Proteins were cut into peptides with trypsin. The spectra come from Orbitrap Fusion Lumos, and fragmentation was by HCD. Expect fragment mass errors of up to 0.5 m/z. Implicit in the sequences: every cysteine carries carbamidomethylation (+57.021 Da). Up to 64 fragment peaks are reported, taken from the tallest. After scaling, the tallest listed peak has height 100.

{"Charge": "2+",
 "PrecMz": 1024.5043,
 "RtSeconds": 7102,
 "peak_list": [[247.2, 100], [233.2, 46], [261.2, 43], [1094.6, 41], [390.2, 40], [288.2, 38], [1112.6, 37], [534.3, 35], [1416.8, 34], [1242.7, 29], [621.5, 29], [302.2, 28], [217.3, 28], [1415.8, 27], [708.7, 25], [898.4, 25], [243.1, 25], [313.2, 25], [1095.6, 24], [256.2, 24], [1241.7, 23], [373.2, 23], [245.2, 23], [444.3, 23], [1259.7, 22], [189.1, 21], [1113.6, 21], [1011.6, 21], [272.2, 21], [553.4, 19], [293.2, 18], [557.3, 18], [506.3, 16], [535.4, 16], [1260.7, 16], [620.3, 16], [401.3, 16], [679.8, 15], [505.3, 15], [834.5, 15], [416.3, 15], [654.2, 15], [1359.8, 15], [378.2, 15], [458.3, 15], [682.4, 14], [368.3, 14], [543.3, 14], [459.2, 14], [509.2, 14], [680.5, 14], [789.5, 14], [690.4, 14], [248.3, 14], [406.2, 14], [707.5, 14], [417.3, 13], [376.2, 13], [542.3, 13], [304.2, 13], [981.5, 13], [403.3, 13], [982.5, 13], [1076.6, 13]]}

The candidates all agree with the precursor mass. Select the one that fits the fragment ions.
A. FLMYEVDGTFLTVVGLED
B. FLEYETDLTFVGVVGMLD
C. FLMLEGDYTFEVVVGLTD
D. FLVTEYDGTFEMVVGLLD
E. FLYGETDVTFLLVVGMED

FLEYETDLTFVGVVGMLD, labeled B. How many b and y ions does each candidate match? 3 for A, 14 for B, 3 for C, 3 for D and 1 for E.

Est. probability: 99%
Peak annotations: 247.2: y2, 378.2: y3, 534.3: y5, 690.4: y7, 789.5: y8, 261.2: b2, 390.2: b3, 553.4: b4, 682.4: b5, 898.4: b7, 1011.6: b8, 1112.6: b9, 1259.7: b10, 1415.8: b12, 243.1: b2-H2O, 1094.6: b9-H2O, 1241.7: b10-H2O, 233.2: a2, 1095.6: b9-H2O M+1, 1113.6: b9 M+1, 1260.7: b10 M+1